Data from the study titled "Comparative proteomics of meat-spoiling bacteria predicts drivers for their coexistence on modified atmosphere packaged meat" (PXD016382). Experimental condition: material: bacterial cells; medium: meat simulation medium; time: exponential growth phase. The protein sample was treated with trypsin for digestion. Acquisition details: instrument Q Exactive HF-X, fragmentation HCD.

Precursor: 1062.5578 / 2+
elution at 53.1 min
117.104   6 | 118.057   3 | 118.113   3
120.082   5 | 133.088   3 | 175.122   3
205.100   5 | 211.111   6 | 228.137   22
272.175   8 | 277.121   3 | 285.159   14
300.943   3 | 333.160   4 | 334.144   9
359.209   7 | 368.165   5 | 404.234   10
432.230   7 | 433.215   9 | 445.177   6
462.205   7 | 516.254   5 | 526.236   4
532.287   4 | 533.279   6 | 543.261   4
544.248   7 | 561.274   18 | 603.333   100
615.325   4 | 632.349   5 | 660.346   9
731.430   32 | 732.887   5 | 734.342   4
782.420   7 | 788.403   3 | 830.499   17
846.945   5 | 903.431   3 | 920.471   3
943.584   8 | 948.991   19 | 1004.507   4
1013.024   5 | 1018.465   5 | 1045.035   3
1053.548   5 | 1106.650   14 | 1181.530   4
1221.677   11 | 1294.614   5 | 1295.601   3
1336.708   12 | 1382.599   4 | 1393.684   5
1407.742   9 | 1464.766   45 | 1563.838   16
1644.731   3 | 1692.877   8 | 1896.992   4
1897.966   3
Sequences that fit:
1) VQGFEVGADDYIVKPFSPR | secure
Modified residues: none
Elemental formula: C98H146N24O29
Calculated monoisotopic mass: 2123.0688 Da
Mass error: +15.2 ppm
Matched intensity: 88%
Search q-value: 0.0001
Neutral mass: 2123.101 Da
Assigned peaks:
603.333  y5
1464.766  y13
731.430  y6
228.137  b2
948.991  y17^2
561.274  b5
830.499  y7
1563.838  y14
1106.650  y9
285.159  b3
1336.708  y11
1221.677  y10
404.234  a4
334.144  int. GFE
433.215  int. GFEV
1407.742  y12
660.346  b6
1692.877  y15
943.584  y8
272.175  y2
782.420  y14^2
462.205  int. QGFE
432.230  b4
544.248  b5-17
359.209  y3
533.279  a5
211.111  b2-17
1018.465  b10
1294.614  b12
1053.548  p-18^2
846.945  y15^2
632.349  a6
1013.024  y18^2
205.100  int. GF
732.887  y13^2
120.082  imm F
1393.684  b13
543.261  b5-18
1004.507  y18-17^2
1181.530  b11
333.160  int. QGF
903.431  b9
788.403  b8
175.122  y1
277.121  int. FE
920.471  y16^2